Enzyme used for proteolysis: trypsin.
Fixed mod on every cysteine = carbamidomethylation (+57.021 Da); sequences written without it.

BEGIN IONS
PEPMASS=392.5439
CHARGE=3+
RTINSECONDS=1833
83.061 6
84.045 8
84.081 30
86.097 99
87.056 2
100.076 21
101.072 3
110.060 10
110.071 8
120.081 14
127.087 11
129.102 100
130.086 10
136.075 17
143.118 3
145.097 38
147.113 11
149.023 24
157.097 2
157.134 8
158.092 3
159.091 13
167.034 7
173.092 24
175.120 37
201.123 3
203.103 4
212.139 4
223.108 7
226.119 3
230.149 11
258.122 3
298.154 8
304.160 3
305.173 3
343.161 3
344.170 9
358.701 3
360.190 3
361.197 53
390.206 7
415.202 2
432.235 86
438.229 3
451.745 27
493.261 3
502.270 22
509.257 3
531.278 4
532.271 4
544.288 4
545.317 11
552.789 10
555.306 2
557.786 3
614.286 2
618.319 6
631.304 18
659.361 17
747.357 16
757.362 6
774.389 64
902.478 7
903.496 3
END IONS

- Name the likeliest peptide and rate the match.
  ATTKDNLAWR (almost certain)

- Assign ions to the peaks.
  imm. K-NH3 (84.081), imm. L/I (86.097), imm. N (87.056), a_2 (145.097), y_1-NH3 (158.092), imm. W (159.091), b_2 (173.092), y_1 (175.120), int(TT) (203.103), int(TK-H2O) (212.139), int(TK) (230.149), int(AW) (258.122), int(DNL) (343.161), y_2-NH3 (344.170), y_2 (361.197), y_3 (432.235), y_7^2 (451.745), y_8-H2O^2 (493.261), y_8^2 (502.270), y_4 (545.317), y_9^2 (552.789), b_6 (631.304), y_5 (659.361), y_6-NH3 (757.362), y_6 (774.389), y_7 (902.478)

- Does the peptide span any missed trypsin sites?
  1: after K4.